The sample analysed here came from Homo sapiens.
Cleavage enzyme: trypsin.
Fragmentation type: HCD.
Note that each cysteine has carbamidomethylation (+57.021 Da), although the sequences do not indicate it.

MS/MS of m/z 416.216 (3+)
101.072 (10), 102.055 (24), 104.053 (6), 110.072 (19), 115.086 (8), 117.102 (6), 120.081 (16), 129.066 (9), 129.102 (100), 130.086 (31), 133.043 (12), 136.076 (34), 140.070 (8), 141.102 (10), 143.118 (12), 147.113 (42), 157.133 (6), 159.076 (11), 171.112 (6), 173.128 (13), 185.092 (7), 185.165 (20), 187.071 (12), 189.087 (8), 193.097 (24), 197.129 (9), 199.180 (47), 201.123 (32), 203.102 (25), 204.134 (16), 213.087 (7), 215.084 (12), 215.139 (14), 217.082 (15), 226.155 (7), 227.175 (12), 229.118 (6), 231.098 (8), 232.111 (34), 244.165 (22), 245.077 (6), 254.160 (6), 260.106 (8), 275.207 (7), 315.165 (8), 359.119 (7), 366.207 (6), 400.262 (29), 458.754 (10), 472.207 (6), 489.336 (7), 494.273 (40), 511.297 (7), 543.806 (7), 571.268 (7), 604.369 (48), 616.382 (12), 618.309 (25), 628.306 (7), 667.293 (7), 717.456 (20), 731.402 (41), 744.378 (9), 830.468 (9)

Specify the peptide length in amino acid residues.
11 residues.

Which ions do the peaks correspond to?
147.113 [y1]; 616.382 [y5]; 731.402 [y6]; 366.207 [y6++]; 830.468 [y7]; 231.098 [b2]; 129.102 [y1-H2O]; 130.086 [y1-NH3]; 213.087 [b2-H2O]; 203.102 [a2]; 102.055 [E immonium]

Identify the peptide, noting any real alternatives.
1. TEDAVDAERLK - probable, 90%
2. CVAALTRACPK - unlikely, 5%

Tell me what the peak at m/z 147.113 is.
At m/z 147.113: y1, corresponding to the last residue (K), charge 1+.